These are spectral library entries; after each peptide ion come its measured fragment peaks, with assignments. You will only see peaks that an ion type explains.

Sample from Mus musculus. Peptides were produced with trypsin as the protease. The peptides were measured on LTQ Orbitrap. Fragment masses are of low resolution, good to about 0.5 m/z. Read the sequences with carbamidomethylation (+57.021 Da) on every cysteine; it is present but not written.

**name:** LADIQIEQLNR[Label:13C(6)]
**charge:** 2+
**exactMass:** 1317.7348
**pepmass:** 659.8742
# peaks
650.75(100) <p-H2O++>
906.50(54) <y7>
778.59(54) <y6>
536.27(29) <y4>
1024.48(22) <b9>
541.20(19) <b5>
300.16(18) <b3>
637.36(17) <b6-NH3>
295.31(17) <y2>
1134.69(17) <y9>
911.36(14) <b8>
408.34(12) <y3>
783.31(11) <b7>
1019.76(11) <y8>
1138.54(11) <b10>
413.24(8) <b4>
385.26(7) <a4>
888.47(7) <y7-H2O>
Confidence: 0.99

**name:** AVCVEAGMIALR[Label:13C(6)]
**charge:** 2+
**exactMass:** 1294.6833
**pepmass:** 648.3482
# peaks
630.40(100) <b6>
639.49(54) <p-H2O++>
483.25(46) <y9++>
612.38(42) <b6-H2O>
631.31(40) <b6 13C>
563.46(35) <y10++>
666.50(24) <y6>
866.35(19) <y8>
365.18(17) <y3>
478.36(14) <y4>
931.33(14) <b9>
294.41(13) <y2>
1002.36(12) <b10>
965.58(11) <y9>
Confidence: 0.99

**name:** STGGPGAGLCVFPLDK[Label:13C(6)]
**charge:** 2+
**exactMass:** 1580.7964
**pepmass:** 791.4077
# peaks
640.24(100) <y12++>
478.23(95) <y4>
1054.31(62) <y9>
782.03(47) <p-H2O++>
697.27(37) <y14++>
625.46(36) <y5>
884.35(34) <y7>
939.36(27) <b11-H2O>
668.72(23) <y13++>
724.42(23) <y6>
510.11(19) <b7-H2O>
608.24(19) <y5-NH3>
680.19(16) <b9-H2O>
1104.56(14) <b12>
1314.52(13) <b14>
Confidence: 0.99

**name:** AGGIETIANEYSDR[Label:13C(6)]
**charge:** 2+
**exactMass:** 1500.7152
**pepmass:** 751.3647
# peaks
860.38(100) <y7>
789.33(47) <y6>
624.31(33) <b7-H2O>
1074.51(31) <y9>
742.45(26) <p-H2O++>
1203.64(24) <y10>
973.54(23) <y8>
546.27(22) <y4>
642.30(18) <b7>
695.35(17) <b8-H2O>
675.23(12) <y5>
713.39(12) <b8>
383.23(11) <y3>
511.30(8) <b6-H2O>
1119.45(6) <b11>
1101.39(5) <b11-H2O>
715.83(5) <y13++>
939.45(5) <b10-NH3>
938.41(5) <b10-H2O>
428.35(5) <b5>
614.26(4) <a7>
1185.48(4) <y10-H2O>
271.27(3) <a4>
Confidence: 0.99